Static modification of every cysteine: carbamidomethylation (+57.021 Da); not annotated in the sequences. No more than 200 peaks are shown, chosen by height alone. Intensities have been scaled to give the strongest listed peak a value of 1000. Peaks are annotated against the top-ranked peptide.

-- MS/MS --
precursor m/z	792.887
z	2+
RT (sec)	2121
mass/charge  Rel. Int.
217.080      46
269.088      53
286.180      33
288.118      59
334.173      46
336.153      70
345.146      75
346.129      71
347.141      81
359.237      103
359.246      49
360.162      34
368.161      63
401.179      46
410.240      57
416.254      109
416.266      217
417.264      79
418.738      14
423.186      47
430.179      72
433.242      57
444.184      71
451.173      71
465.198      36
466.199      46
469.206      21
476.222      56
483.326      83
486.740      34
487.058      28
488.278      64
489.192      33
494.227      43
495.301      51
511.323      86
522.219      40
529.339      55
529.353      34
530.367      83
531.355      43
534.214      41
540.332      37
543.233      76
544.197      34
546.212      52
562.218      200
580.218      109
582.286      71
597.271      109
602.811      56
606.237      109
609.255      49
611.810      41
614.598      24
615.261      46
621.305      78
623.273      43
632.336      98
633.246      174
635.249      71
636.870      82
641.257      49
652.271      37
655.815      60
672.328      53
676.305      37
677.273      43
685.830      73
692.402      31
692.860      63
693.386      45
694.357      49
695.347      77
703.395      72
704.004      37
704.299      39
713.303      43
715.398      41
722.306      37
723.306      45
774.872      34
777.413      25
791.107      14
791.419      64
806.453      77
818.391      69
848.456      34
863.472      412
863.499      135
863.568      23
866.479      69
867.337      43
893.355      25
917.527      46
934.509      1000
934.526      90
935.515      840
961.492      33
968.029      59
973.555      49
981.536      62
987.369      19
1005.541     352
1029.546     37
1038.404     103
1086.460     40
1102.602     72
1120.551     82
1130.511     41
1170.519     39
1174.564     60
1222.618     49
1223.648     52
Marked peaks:
internal TDA	288.118
internal YIG	334.173
a3	336.153
y3	359.237
y4	416.266
b4	465.198
y5	529.339
b5-H2O	562.218
b5	580.218
y12-NH3++	602.811
b6-H2O	633.246
y6	692.402
b7-H2O	704.299
b7	722.306
y7	806.453
y8	863.472
b9	893.355
y9	934.509
y9 isotope	935.515
y10	1005.541
b10-H2O	1038.404
y11	1120.551
Proposed sequence: EAYTDAAGNYIGAIR
Assignment confidence: low
Could also be: EAYTDAAGNYIGALR, low

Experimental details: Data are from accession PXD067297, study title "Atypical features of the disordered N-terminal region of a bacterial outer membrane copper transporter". Organism(s): Caulobacter vibrioides NA1000. Enzyme used for proteolysis: trypsin. Mass spectrometer used: timsTOF Pro.